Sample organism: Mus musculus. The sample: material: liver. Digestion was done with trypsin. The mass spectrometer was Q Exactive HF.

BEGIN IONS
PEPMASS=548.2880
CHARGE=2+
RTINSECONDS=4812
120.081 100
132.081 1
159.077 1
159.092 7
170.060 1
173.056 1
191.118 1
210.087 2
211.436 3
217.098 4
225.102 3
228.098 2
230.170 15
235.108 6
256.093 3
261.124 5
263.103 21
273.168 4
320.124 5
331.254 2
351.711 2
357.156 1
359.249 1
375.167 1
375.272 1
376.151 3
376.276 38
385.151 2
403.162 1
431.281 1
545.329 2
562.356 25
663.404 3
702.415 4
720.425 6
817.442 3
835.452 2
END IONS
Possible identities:
- (+42.01)-AFDGTWK(+229.16): very high, 99%
PTMs: acetylation on the N-terminus and a TMT 6/10/11-plex tag on K7
Molecular formula: C49[13C]4H75N10[15N]O14
Calculated monoisotopic mass: 1094.5600 Da
Backbone bonds with an ion: 5 of 6
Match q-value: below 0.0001
Source protein: Fatty acid-binding protein, intestinal (Fabp2, P55050)
Taxon: Mus musculus
Marked peaks: 120.081 -> Imm-F; 376.276 -> y1; 562.356 -> y2; 263.103 -> FD internal; 230.170 -> cleaved tag; 159.092 -> Imm-W; 235.108 -> FD-CO internal; 720.425 -> y4; 261.124 -> b2; 320.124 -> FDG internal; 702.415 -> y4-H2O; 663.404 -> y3; 376.151 -> b3; 817.442 -> y5-H2O; 545.329 -> y2-NH3; 351.711 -> y4-H2O++; 835.452 -> y5; 159.077 -> GT internal; 359.249 -> y1-NH3; 173.056 -> DG internal